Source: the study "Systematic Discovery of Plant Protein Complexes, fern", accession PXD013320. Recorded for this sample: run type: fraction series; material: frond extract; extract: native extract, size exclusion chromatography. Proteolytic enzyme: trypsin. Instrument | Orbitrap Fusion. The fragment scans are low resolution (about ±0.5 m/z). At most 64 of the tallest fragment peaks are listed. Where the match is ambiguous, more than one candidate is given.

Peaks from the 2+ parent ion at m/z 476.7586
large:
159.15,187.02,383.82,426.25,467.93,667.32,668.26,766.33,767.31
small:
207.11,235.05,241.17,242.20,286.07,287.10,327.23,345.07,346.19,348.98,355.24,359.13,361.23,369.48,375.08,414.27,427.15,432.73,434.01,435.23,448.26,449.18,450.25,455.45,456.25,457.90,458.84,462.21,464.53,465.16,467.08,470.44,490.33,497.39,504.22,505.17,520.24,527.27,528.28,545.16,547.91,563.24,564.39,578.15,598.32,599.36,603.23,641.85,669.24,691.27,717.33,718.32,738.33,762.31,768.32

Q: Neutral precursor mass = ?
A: Result 951.503 Da; calc: (m/z − 1.00728) × 2.

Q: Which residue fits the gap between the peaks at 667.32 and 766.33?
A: The spacing comes out at 99.01. That corresponds to valine (V), residue mass 99.07.

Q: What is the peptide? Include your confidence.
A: SVVYESLR
How sure: very strong, 98%

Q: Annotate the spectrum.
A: 375.08 (y3), 504.22 (y4), 667.32 (y5), 766.33 (y6), 383.82 (y6++), 187.02 (b2), 286.07 (b3), 449.18 (b4), 578.15 (b5), 159.15 (a2), 467.93 (precursor-H2O++), 505.17 (y4 iso1), 668.26 (y5 iso1), 767.31 (y6 iso1)